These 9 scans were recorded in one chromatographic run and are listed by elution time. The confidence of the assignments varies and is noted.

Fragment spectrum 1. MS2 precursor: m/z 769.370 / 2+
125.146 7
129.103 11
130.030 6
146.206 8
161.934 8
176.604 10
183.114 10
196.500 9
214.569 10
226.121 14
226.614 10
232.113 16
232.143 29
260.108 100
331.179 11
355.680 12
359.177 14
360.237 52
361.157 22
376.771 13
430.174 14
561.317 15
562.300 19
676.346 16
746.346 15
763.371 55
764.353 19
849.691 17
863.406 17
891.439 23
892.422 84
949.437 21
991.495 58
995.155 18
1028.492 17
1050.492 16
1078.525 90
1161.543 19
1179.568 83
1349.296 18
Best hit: C[+57.0215]VVTSVESNSN[+0.9840]GRK, 0.98
From protein: Pleckstrin (PLEK, P08567); Neutral mass: 1536.725 Da; Stretches of unproven order: C1-V2, S10-N11, G12-K14
Ions assigned:
125.146 7 ?
129.103 11 y1-H2O
130.030 6 ?
146.206 8 ?
161.934 8 ?
176.604 10 ?
183.114 10 ?
196.500 9 ?
214.569 10 ?
226.121 14 ?
226.614 10 ?
232.113 16 a2
232.143 29 ?
260.108 100 b2
331.179 11 a3
355.680 12 ?
359.177 14 b3
360.237 52 y3
361.157 22 ?
376.771 13 ?
430.174 14 ?
561.317 15 ?
562.300 19 y5
676.346 16 y6
746.346 15 y7-NH3
763.371 55 y7
764.353 19 ?
849.691 17 ?
863.406 17 ?
891.439 23 ?
892.422 84 y8
949.437 21 ?
991.495 58 y9
995.155 18 ?
1028.492 17 ?
1050.492 16 ?
1078.525 90 y10
1161.543 19 y11-H2O
1179.568 83 y11
1349.296 18 ?

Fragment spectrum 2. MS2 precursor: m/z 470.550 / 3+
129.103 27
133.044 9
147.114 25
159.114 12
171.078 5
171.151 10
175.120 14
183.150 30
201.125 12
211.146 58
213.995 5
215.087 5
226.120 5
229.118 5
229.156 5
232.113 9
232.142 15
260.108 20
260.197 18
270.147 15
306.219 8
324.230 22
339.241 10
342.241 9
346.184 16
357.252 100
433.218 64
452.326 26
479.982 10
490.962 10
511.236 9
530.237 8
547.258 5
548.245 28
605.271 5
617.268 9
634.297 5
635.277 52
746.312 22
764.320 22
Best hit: C[+57.0215]VVTSVESN[+0.9840]SNGR, 0.99
From protein: Pleckstrin (PLEK, P08567); Neutral mass: 1408.628 Da; Stretches of unproven order: C1-V2, V3-S5
Ions assigned:
129.103 27 ?
133.044 9 a1
147.114 25 ?
159.114 12 ?
171.078 5 ?
171.151 10 ?
175.120 14 y1
183.150 30 ?
201.125 12 ?
211.146 58 ?
213.995 5 ?
215.087 5 ?
226.120 5 ?
229.118 5 ?
229.156 5 ?
232.113 9 a2
232.142 15 y2
260.108 20 b2
260.197 18 ?
270.147 15 ?
306.219 8 ?
324.230 22 ?
339.241 10 ?
342.241 9 ?
346.184 16 y3
357.252 100 ?
433.218 64 y4
452.326 26 ?
479.982 10 ?
490.962 10 ?
511.236 9 ?
530.237 8 y5-H2O
547.258 5 b5
548.245 28 y5
605.271 5 ?
617.268 9 y6-H2O
634.297 5 ?
635.277 52 y6
746.312 22 y7-H2O
764.320 22 y7

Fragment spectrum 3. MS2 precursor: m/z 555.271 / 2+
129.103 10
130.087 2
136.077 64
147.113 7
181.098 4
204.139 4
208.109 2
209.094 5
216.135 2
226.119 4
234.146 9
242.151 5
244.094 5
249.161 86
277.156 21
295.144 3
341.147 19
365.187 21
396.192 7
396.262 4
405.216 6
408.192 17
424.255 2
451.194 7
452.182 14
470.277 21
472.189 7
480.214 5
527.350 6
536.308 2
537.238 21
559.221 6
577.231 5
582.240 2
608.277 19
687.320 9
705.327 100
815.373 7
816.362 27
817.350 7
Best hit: YLQPAGDMSK, 0.99
From protein: Pleckstrin (PLEK, P08567); Neutral mass: 1108.527 Da; Stretches of unproven order: Y1-L2
Ions assigned:
129.103 10 y1-H2O
130.087 2 y1-NH3
136.077 64 Y immonium
147.113 7 y1
181.098 4 ?
204.139 4 ?
208.109 2 ?
209.094 5 ?
216.135 2 y2-H2O
226.119 4 int(QP)
234.146 9 y2
242.151 5 int(LQ)
244.094 5 int(AGD)
249.161 86 a2
277.156 21 b2
295.144 3 ?
341.147 19 int(PAGD)
365.187 21 y3
396.192 7 ?
396.262 4 ?
405.216 6 b3
408.192 17 y8-H2O++
424.255 2 ?
451.194 7 ?
452.182 14 ?
470.277 21 ?
472.189 7 int(PAGDM)
480.214 5 y4
527.350 6 ?
536.308 2 ?
537.238 21 y5
559.221 6 int(PAGDMS)
577.231 5 ?
582.240 2 ?
608.277 19 y6
687.320 9 y7-H2O
705.327 100 y7
815.373 7 y8-H2O
816.362 27 y8-NH3
817.350 7 ?

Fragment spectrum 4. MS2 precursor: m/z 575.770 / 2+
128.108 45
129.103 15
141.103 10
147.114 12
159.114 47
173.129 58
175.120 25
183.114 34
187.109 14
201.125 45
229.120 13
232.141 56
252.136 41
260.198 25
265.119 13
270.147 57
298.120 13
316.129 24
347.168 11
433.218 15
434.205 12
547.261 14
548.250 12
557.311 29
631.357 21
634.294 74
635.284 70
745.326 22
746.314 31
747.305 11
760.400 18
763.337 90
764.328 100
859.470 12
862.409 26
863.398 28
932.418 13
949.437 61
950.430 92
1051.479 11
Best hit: VTSVESNSN[+0.9840]GR, 0.90
From protein: Pleckstrin (PLEK, P08567); Neutral mass: 1149.525 Da; Stretches of unproven order: none
Ions assigned:
128.108 45 ?
129.103 15 ?
141.103 10 ?
147.114 12 ?
159.114 47 int(SV-CO)
173.129 58 a2
175.120 25 y1
183.114 34 b2-H2O
187.109 14 int(SV)
201.125 45 b2
229.120 13 int(VE)
232.141 56 y2
252.136 41 ?
260.198 25 ?
265.119 13 ?
270.147 57 b3-H2O
298.120 13 ?
316.129 24 ?
347.168 11 y3
433.218 15 ?
434.205 12 y4
547.261 14 ?
548.250 12 y5
557.311 29 ?
631.357 21 ?
634.294 74 ?
635.284 70 y6
745.326 22 ?
746.314 31 y7-H2O
747.305 11 y7-NH3
760.400 18 ?
763.337 90 ?
764.328 100 y7
859.470 12 ?
862.409 26 ?
863.398 28 y8
932.418 13 y9-H2O
949.437 61 ?
950.430 92 y9
1051.479 11 y10

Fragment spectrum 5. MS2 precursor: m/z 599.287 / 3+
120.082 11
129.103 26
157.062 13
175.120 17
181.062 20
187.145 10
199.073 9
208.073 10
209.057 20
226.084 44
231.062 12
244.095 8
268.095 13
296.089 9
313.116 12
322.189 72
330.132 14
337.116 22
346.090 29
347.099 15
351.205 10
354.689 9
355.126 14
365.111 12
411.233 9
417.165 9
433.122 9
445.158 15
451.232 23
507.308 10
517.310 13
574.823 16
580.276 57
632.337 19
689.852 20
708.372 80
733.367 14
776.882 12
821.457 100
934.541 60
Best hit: ENSSDDDVILKEEFR, 0.99
From protein: Pleckstrin (PLEK, P08567); Neutral mass: 1794.839 Da; Stretches of unproven order: E1-N2
Ions assigned:
120.082 11 F immonium
129.103 26 ?
157.062 13 ?
175.120 17 y1
181.062 20 ?
187.145 10 ?
199.073 9 ?
208.073 10 ?
209.057 20 ?
226.084 44 b2-H2O
231.062 12 int(DD)
244.095 8 b2
268.095 13 ?
296.089 9 ?
313.116 12 b3-H2O
322.189 72 y2
330.132 14 int(DDV)
337.116 22 ?
346.090 29 int(DDD)
347.099 15 ?
351.205 10 ?
354.689 9 y5++
355.126 14 ?
365.111 12 ?
411.233 9 y6++
417.165 9 ?
433.122 9 int(SDDD)
445.158 15 int(DDDV)
451.232 23 y3
507.308 10 ?
517.310 13 y8++
574.823 16 y9++
580.276 57 y4
632.337 19 y10++
689.852 20 y11++
708.372 80 y5
733.367 14 y12++
776.882 12 y13++
821.457 100 y6
934.541 60 y7

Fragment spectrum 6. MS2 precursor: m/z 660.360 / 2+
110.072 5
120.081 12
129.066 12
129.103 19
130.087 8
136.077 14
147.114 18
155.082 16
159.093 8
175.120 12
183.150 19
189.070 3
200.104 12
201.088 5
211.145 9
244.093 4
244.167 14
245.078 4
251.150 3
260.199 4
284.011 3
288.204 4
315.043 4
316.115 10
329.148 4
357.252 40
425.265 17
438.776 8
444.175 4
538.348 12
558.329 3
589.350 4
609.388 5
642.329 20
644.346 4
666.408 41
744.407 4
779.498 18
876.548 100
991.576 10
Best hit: AGAEDPLGAIHLR, 0.99
From protein: Pleckstrin (PLEK, P08567); Neutral mass: 1318.705 Da; Stretches of unproven order: A1-G2
Ions assigned:
110.072 5 H immonium
120.081 12 ?
129.066 12 b2
129.103 19 ?
130.087 8 ?
136.077 14 ?
147.114 18 ?
155.082 16 ?
159.093 8 ?
175.120 12 y1
183.150 19 int(PL-CO)
189.070 3 ?
200.104 12 b3
201.088 5 int(AE)
211.145 9 int(PL)
244.093 4 ?
244.167 14 ?
245.078 4 int(ED)
251.150 3 int(IH)
260.199 4 ?
284.011 3 ?
288.204 4 y2
315.043 4 ?
316.115 10 int(AED)
329.148 4 b4
357.252 40 ?
425.265 17 y3
438.776 8 y8++
444.175 4 b5
538.348 12 y4
558.329 3 ?
589.350 4 int(PLGAIH)
609.388 5 y5
642.329 20 ?
644.346 4 ?
666.408 41 y6
744.407 4 ?
779.498 18 y7
876.548 100 y8
991.576 10 y9

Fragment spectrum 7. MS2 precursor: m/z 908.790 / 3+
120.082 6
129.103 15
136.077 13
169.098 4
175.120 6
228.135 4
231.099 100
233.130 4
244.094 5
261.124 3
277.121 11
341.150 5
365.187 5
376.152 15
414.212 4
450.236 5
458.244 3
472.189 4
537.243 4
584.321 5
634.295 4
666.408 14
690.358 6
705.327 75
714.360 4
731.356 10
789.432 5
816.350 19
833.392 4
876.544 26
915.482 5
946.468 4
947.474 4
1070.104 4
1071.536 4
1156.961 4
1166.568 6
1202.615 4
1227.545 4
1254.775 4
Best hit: RQEGLM[+15.9949]IASSLLNEGYLQPAGDMSK, 0.90
From protein: Pleckstrin (PLEK, P08567); Neutral mass: 2723.348 Da; Stretches of unproven order: R1-E3, G4-L5, I7-A8, S9-L11, L12-E14, G15-Y16, P19-A20, G21-D22, M23-K25
Ions assigned:
120.082 6 ?
129.103 15 y1-H2O
136.077 13 Y immonium
169.098 4 ?
175.120 6 ?
228.135 4 ?
231.099 100 ?
233.130 4 ?
244.094 5 int(AGD)
261.124 3 ?
277.121 11 ?
341.150 5 int(PAGD)
365.187 5 y3
376.152 15 ?
414.212 4 b3
450.236 5 ?
458.244 3 b8++
472.189 4 int(PAGDM)
537.243 4 y5
584.321 5 b5
634.295 4 ?
666.408 14 ?
690.358 6 ?
705.327 75 y7
714.360 4 ?
731.356 10 b6
789.432 5 ?
816.350 19 y8-NH3
833.392 4 y8
876.544 26 ?
915.482 5 b8
946.468 4 y9
947.474 4 y9 isotope
1070.104 4 ?
1071.536 4 b10-H2O
1156.961 4 ?
1166.568 6 y11
1202.615 4 b11
1227.545 4 ?
1254.775 4 ?

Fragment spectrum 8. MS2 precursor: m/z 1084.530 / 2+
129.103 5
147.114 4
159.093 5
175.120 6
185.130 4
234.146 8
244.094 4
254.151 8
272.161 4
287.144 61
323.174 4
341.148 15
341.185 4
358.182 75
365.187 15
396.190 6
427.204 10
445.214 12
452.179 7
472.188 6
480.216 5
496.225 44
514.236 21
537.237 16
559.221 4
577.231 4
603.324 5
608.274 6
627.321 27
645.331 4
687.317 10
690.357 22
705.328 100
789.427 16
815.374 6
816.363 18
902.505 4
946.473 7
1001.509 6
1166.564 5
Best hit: [+43.0058]-MIASSLLNEGYLQPAGDMSK, 0.90
From protein: Pleckstrin (PLEK, P08567); Neutral mass: 2167.045 Da; Stretches of unproven order: M1-E9, G10-Y11, L12-Q13
Ions assigned:
129.103 5 y1-H2O
147.114 4 y1
159.093 5 ?
175.120 6 ?
185.130 4 ?
234.146 8 y2
244.094 4 int(AGD)
254.151 8 int(IAS-H2O)
272.161 4 int(IAS)
287.144 61 ?
323.174 4 ?
341.148 15 int(PAGD)
341.185 4 ?
358.182 75 ?
365.187 15 y3
396.190 6 ?
427.204 10 ?
445.214 12 ?
452.179 7 ?
472.188 6 int(PAGDM)
480.216 5 y4
496.225 44 ?
514.236 21 ?
537.237 16 y5
559.221 4 int(PAGDMS)
577.231 4 ?
603.324 5 ?
608.274 6 y6
627.321 27 ?
645.331 4 ?
687.317 10 y7-H2O
690.357 22 ?
705.328 100 y7
789.427 16 ?
815.374 6 y8-H2O
816.363 18 y8-NH3
902.505 4 ?
946.473 7 y9
1001.509 6 ?
1166.564 5 y11

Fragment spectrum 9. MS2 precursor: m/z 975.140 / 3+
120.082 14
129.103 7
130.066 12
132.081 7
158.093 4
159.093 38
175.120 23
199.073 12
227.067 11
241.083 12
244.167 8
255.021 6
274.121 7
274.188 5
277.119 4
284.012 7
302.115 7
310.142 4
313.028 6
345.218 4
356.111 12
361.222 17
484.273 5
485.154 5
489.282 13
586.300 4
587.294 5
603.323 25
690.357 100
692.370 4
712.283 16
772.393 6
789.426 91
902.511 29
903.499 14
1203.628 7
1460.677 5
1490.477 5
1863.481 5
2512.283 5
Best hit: KKIFN[+0.9840]HC[+57.0215]FTGNC[+57.0215]VIDWLVSNQSVR, 0.35; or KKIFNHC[+57.0215]FTGN[+0.9840]C[+57.0215]VIDWLVSNQSVR, 0.35; or KKIFNHC[+57.0215]FTGNC[+57.0215]VIDWLVSNQSVR isolated at M+1, 0.20
From protein: Pleckstrin (PLEK, P08567); Neutral mass: 2922.398 Da
Ions assigned for the first candidate:
120.082 14 F immonium
129.103 7 b2++
130.066 12 ?
132.081 7 ?
158.093 4 y1-NH3
159.093 38 W immonium
175.120 23 y1
199.073 12 ?
227.067 11 ?
241.083 12 ?
244.167 8 ?
255.021 6 ?
274.121 7 int(DW-CO)
274.188 5 y2
277.119 4 ?
284.012 7 ?
302.115 7 int(DW)
310.142 4 ?
313.028 6 ?
345.218 4 ?
356.111 12 ?
361.222 17 y3
484.273 5 ?
485.154 5 ?
489.282 13 y4
586.300 4 y5-NH3
587.294 5 ?
603.323 25 y5
690.357 100 y6
692.370 4 ?
712.283 16 ?
772.393 6 y7-NH3
789.426 91 y7
902.511 29 y8
903.499 14 ?
1203.628 7 y10
1460.677 5 ?
1490.477 5 ?
1863.481 5 ?
2512.283 5 ?

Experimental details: The sample was taken from Homo sapiens. Fragmentation was carried out by HCD.